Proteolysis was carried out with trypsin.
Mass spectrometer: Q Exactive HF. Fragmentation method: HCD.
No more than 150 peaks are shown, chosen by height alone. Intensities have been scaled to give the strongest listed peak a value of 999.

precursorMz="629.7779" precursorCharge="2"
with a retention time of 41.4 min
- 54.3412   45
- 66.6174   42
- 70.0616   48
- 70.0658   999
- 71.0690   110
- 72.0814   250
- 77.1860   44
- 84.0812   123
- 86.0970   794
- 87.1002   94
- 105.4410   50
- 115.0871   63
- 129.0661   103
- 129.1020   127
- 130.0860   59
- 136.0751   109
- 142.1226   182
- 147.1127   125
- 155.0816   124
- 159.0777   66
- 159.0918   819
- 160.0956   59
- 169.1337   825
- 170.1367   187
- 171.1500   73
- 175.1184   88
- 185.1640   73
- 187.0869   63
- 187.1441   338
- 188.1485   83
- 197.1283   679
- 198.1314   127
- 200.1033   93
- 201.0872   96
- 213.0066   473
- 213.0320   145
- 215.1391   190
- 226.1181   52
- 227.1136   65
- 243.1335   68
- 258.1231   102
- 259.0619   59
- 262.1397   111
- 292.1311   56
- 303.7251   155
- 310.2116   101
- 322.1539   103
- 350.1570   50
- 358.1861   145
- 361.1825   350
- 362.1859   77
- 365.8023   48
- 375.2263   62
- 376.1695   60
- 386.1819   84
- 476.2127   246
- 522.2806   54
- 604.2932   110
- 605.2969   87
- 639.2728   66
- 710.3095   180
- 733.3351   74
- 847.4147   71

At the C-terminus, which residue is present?
Arginine, symbol R.

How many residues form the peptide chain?
The peptide is 11 residues long.

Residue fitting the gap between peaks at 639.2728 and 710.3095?
The spacing comes out at 71.0367. That corresponds to alanine (A), residue mass 71.0371.

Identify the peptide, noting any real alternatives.
AGAWYAYN(+0.98)GER (prob. 0.99)

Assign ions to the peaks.
129.0661 = b2; 136.0751 = Y immonium; 159.0918 = W immonium; 160.0956 = W immonium M+1; 175.1184 = y1; 200.1033 = b3; 358.1861 = a4; 361.1825 = y3; 362.1859 = y3 M+1; 386.1819 = b4; 476.2127 = y4; 639.2728 = y5; 710.3095 = y6

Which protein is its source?
Protein RecA (recA, A0A3F3H6V3), residues 296 to 306.